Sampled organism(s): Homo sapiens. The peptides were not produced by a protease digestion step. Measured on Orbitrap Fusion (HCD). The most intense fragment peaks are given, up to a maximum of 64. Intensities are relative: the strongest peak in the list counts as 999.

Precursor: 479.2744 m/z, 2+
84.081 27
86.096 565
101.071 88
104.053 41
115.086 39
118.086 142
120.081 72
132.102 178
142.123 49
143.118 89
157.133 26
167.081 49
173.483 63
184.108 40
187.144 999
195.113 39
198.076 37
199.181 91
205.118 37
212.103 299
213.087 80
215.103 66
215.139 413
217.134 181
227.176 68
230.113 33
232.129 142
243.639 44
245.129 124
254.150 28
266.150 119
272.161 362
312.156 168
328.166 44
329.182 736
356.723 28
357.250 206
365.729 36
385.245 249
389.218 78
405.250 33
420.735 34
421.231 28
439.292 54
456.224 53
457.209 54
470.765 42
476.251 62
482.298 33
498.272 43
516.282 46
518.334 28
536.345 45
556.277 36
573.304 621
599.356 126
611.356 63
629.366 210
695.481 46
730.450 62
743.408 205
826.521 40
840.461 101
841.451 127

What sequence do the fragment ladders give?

A precursor at m/z 479.2744 with charge 2+ means a neutral mass of 956.534 Da.

y series, C-terminal end first, starting from the mass of water plus a proton (19.018):
y1 118.086: +99.068 = V
y2 232.129: +114.043 = N
y3 329.182: +97.053 = P
y4 476.251: +147.069 = F
y5 573.304: +97.053 = P
y7 743.408: +170.104 = a gap consistent with A + V, or G + L/I
Gap between the last y ion and the whole peptide (MH+): 214.13 = a gap consistent with L/I + T

b-ion ladder, read starting at the N-terminus, from a single proton (1.007):
b2 215.139: +214.132 = a gap consistent with L/I + T
b3 272.161: +57.022 = G
b4 385.245: +113.084 = L/I
b5 482.298: +97.053 = P
b6 629.366: +147.068 = F
b8 840.461: +211.095 = a gap consistent with N + P
Spacing between the final b ion and MH+ minus water: 99.07 = V

From these steps alone: (214.132 Da)GLPFPNV. Any L could be I.

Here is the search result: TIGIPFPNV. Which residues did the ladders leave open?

- TI: calculated 214.132, observed 214.132
The whole peptide comes to 956.533 Da, against 956.534 measured.

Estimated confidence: almost certain
Fragment annotation:
187.144 a2
329.182 y3
573.304 y5
86.096 immonium L/I
215.139 b2
272.161 b3
212.103 int. PN
385.245 b4
629.366 b6
357.250 a4
743.408 y7
217.134 int. PF-CO
312.156 y3-NH3
232.129 y2
118.086 y1
245.129 int. PF
840.461 b8
120.081 immonium F
215.103 y2-NH3
611.356 b6-H2O
476.251 y4
456.224 int. PFPN
470.765 precursor-NH3^2
184.108 int. PN-CO
556.277 y5-NH3
482.298 b5
254.150 b3-H2O